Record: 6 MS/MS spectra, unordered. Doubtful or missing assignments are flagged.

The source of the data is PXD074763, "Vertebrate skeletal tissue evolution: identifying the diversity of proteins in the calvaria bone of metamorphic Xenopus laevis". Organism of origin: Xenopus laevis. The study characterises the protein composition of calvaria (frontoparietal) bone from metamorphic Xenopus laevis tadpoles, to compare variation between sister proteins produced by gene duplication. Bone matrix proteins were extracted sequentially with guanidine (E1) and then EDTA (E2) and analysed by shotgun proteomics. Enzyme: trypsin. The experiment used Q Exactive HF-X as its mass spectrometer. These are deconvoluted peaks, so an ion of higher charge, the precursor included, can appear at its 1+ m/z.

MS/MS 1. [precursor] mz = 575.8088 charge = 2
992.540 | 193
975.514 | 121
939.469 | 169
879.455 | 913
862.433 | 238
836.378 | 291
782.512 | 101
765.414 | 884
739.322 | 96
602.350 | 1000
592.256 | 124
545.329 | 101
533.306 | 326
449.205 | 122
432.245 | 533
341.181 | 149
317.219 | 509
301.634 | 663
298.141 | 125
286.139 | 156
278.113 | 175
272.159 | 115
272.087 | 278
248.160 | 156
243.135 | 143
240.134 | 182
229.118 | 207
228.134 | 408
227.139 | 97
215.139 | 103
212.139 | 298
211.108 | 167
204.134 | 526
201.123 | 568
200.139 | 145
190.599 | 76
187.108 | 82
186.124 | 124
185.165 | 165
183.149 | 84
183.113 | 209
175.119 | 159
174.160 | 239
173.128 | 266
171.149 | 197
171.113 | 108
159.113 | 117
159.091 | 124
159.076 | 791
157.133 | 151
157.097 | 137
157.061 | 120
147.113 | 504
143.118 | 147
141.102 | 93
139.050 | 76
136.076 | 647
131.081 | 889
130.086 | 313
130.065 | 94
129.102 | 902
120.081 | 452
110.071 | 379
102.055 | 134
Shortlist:
#1 SALNYGIDLGK [0.99]
Modified residues: none
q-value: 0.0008
Precursor neutral mass: 1149.603 Da
Fragment assignments:
y1 +K	147.113
y2 +G	204.134
y3 +L	317.219
y4 +D	432.245
y5 +I	545.329
y6 +G	602.350
y7 +Y	765.414
y8 +N	879.455
y9 +L	992.540
b2 +SA	159.076
b3 +L	272.159
y1-H2O	129.102
y1-NH3	130.086
y2-H2O	186.124
y2-NH3	187.108
y8-NH3	862.433
y9-NH3	975.514
a2	131.081
int GI-CO	143.118
int GI	171.113
int LN-CO	200.139
int ID-CO	201.123
int LN	228.134
int ID	229.118
int NY	278.113
int GID	286.139
int YGID	449.205
Imm-Y	136.076

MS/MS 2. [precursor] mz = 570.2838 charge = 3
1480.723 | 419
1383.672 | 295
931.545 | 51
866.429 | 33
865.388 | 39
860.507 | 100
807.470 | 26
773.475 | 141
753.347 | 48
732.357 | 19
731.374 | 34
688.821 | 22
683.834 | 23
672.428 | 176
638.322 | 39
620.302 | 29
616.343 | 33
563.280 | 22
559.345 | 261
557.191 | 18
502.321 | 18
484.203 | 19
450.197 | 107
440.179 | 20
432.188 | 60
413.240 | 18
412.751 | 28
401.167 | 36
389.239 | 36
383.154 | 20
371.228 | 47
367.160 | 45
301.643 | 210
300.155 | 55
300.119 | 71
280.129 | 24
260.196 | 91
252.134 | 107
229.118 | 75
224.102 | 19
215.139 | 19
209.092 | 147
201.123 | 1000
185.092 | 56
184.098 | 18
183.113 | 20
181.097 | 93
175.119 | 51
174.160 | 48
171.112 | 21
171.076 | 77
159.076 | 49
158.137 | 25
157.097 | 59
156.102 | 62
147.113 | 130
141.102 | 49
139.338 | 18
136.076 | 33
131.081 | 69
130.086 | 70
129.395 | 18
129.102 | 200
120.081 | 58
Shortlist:
#1 DIPSDTTLLDLQNNK with a sodium ion in place of a proton (+21.982 Da); the site is not settled [0.90]
Precursor neutral mass: 1707.830 Da
Fragment assignments:
y1 +K	147.113
y2++ +N	131.081
y4++ +QN	252.134
y5 +L	616.343
y6 +D[Cation:Na]	753.347
y7 +L	866.429
y12	1383.672
y13 +P	1480.723
b2 +DI	229.118
y1-H2O	129.102
y1-NH3	130.086
y13-NH3++	732.357
a2	201.123
int PS-CO	157.097
int PS	185.092
int TL	215.139
int PSD	300.119
int PSDT	401.167

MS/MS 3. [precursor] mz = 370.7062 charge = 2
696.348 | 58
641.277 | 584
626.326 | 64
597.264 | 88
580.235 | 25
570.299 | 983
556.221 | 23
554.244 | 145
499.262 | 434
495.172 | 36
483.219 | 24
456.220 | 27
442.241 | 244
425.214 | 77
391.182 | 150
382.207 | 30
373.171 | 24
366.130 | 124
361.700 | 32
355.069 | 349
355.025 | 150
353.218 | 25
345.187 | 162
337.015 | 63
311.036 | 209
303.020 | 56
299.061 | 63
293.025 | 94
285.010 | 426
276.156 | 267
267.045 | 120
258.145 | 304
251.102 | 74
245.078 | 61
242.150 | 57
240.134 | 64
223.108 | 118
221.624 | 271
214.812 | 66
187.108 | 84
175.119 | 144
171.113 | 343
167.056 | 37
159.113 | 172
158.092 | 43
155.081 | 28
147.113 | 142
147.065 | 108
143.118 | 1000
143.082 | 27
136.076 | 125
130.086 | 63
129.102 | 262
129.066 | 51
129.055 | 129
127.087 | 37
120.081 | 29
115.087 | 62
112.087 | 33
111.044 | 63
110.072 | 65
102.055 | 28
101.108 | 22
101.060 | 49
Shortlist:
#1 GIAGPP[Oxidation]GR [0.35]
#2 GLAGPP[Oxidation]GR [0.35]
The I/L forms fit the peaks equally well.
Precursor neutral mass: 739.398 Da
Fragment assignments for the leading candidate:
y1 +R	175.119
y3 +P[Oxidation]G	345.187
y4 +P	442.241
y4++	221.624
y5 +G	499.262
y6 +A	570.299
b2 +GI	171.113
b3 +A	242.150
y1-NH3	158.092
y4-NH3	425.214
a2	143.118
precursor-H2O++	361.700
int GP-CO	127.087
int AG	129.066
int GP	155.081
Imm-R-NH3	112.087

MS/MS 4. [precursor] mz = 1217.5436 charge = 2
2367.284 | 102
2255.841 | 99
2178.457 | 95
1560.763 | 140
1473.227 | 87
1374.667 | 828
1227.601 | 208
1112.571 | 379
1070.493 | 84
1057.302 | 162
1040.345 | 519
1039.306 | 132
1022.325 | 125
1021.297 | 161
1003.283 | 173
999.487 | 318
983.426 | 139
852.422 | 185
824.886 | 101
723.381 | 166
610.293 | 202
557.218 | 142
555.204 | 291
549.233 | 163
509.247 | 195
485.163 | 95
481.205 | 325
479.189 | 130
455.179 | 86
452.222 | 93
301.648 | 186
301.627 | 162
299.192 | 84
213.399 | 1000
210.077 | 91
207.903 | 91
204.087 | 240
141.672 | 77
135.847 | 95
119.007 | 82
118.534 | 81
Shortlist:
#1 AAESGNDDNSVFDLFELTGYNR [0.90]
Modified residues: none
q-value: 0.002
Precursor neutral mass: 2433.073 Da
Fragment assignments:
y3 +YNR	452.222
y4 +G	509.247
y5 +T	610.293
y6 +L	723.381
y7 +E	852.422
y8 +F	999.487
y9 +L	1112.571
y10 +D	1227.601
y11 +F	1374.667
y13 +SV	1560.763

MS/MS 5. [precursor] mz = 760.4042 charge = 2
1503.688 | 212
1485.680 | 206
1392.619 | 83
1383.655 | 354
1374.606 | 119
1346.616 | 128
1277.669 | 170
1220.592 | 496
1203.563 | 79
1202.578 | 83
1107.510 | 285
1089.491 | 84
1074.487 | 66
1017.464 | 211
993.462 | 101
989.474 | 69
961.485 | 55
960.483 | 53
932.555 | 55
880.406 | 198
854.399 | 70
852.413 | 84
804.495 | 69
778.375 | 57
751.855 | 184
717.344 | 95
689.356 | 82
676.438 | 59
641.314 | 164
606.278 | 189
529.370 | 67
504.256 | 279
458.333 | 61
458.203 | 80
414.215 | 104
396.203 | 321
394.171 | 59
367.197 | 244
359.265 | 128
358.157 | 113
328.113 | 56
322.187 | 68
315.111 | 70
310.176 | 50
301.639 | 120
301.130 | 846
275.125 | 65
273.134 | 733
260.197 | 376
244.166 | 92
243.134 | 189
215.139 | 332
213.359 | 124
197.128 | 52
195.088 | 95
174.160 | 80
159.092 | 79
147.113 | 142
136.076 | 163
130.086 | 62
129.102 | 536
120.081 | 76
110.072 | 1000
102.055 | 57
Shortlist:
#1 LEDTEQQFAVVKI [0.99]
Modified residues: none
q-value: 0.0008
Precursor neutral mass: 1518.794 Da
Fragment assignments:
y2 +KI	260.197
y3 +V	359.265
y4 +V	458.333
y5 +A	529.370
y6 +F	676.438
y7 +Q	804.495
y8 +Q	932.555
y11 +DTE	1277.669
b2 +LE	243.134
b3 +D	358.157
a2	215.139
Imm-E	102.055
Imm-F	120.081

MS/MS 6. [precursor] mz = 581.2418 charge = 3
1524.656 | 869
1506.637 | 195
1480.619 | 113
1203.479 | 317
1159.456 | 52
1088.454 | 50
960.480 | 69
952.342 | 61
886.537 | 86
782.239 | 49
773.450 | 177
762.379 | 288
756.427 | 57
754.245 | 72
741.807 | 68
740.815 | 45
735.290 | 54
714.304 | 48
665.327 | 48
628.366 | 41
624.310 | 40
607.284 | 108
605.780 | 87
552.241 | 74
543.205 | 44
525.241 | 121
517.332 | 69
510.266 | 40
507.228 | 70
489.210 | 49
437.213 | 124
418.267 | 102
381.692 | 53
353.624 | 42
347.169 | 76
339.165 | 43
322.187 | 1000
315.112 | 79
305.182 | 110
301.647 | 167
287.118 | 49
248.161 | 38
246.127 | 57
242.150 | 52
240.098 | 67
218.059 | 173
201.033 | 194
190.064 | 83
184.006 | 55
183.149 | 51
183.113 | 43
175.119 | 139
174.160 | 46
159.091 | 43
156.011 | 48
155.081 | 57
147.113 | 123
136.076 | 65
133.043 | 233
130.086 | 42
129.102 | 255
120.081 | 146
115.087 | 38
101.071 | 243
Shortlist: no peptide assigned
Precursor neutral mass: 1740.704 Da